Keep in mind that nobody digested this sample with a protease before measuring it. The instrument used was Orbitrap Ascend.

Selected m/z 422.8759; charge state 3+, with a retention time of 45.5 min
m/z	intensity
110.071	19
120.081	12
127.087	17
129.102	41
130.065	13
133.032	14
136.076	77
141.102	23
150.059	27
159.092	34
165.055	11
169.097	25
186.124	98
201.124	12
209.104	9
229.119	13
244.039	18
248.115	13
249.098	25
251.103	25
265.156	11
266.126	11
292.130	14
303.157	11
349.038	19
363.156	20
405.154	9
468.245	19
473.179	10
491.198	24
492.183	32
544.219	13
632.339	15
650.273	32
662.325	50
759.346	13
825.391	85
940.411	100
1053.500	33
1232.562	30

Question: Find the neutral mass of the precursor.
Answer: The value is 1265.606 Da, the product of (m/z − 1.00728) and 3.

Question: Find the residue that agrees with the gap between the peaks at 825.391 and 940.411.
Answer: The spacing of 115.020 matches aspartate (D), whose residue mass is 115.027.

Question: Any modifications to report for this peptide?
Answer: No reportable modification.

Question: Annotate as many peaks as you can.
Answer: 468.245 -> y4, 303.157 -> y5²⁺ +H, 825.391 -> y7 +YG, 940.411 -> y8 +D, 1053.500 -> y9 +I, 186.124 -> a2, 201.124 -> int ID-CO, 209.104 -> int HA, 229.119 -> int ID, 266.126 -> int GHA, 473.179 -> int DYGH, 110.071 -> Imm-H, 136.076 -> Imm-Y

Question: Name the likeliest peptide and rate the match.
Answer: NVIDYGHASKY, 99%

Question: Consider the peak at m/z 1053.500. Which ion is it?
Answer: m/z 1053.500: y9, the last 9 residues (IDYGHASKY), charge 1+.

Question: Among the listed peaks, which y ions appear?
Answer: y4, y5, y7, y8 and y9.